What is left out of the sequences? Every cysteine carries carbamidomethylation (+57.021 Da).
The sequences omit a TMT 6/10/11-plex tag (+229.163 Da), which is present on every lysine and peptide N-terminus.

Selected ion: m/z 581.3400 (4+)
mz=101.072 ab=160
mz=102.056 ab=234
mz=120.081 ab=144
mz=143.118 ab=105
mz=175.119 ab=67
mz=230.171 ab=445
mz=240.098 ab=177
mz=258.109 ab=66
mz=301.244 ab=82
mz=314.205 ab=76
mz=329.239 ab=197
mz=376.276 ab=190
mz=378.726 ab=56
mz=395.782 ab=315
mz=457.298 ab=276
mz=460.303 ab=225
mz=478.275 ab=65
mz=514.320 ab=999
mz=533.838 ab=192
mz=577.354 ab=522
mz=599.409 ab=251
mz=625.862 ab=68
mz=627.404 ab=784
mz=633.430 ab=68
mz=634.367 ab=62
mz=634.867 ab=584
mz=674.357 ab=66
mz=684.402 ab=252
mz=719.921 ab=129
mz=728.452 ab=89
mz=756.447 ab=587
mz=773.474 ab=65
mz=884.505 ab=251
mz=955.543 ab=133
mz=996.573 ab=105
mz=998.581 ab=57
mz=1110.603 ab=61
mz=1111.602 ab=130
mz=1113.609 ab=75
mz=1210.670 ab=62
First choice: VQGLEQAVDSFEGKK
Posterior probability: 99%
Elemental formula: C95[13C]12H175N22[15N]3O31
Theoretical neutral mass: 2321.3199 Da
Precursor mass error: +4.7 ppm
Bond coverage: 13 of 14
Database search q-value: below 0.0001
Species: Mus musculus
Stretches of unproven order: G13-K14
Ions assigned: y1 = 376.276, y3 2+ = 395.782, y4 2+ = 460.303, y5 2+ = 533.838, y6 2+ = 577.354, y7 2+ = 634.867, y8 2+ = 684.402, y9 2+ = 719.921, b1 = 329.239, b2 = 457.298, b3 = 514.320, b4 = 627.404, b5 = 756.447, b6 = 884.505, b7 = 955.543, y7-H2O 2+ = 625.862, a1 = 301.244, a4 = 599.409, a5 = 728.452, int. EQ-H2O = 240.098, int. EQ = 258.109, immonium Q = 101.072, immonium E = 102.056, immonium F = 120.081, whole tag = 230.171

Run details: The biological material was derived from Mus musculus. Sample conditions: material: skeletal muscle. Digestion: trypsin. Instrument = Q Exactive HF.